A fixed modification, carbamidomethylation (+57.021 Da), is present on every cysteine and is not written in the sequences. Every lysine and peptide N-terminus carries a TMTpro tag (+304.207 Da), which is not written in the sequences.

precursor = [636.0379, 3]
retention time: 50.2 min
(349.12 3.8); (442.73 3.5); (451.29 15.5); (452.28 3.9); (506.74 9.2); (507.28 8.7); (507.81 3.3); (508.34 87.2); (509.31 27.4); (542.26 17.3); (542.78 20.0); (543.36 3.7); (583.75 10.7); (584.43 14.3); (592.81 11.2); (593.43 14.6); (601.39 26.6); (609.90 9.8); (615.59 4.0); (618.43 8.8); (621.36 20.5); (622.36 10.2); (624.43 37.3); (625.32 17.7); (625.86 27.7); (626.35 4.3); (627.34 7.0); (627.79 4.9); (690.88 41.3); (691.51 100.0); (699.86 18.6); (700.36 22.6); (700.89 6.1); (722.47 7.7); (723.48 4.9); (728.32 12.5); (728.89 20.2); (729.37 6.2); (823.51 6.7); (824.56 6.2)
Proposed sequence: SHNVAAQATTLGK (confidence 0.99)
Modifications: only the fixed ones | Elemental formula: C70[13C]14H142N20[15N]4O25 | Monoisotopic mass: 1905.0929 Da | Error: -0.5 ppm | Share of listed intensity explained: 46% | Precursor neutral mass: 1905.092 Da
Fragment ions: 442.73 = b6(2+); 451.29 = y1; 452.28 = y1 13C; 506.74 = b7(2+); 508.34 = y2; 509.31 = y2 13C; 542.78 = b8(2+); 583.75 = b9-H2O(2+); 592.81 = b9(2+); 621.36 = y3; 622.36 = y3 13C; 690.88 = b11-H2O(2+); 700.36 = b11(2+); 722.47 = y4; 728.89 = b12(2+); 823.51 = y5

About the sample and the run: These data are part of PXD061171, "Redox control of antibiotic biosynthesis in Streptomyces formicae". Sample source (organism): Streptomyces formicae. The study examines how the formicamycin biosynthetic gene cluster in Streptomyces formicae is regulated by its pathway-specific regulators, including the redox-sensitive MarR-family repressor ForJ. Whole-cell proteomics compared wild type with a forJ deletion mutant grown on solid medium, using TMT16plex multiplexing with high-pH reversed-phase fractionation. Proteolytic enzyme: trypsin. Spectra were acquired by CID fragmentation; the instrument was Orbitrap Eclipse. Fragment masses are of low resolution, good to about 0.5 m/z.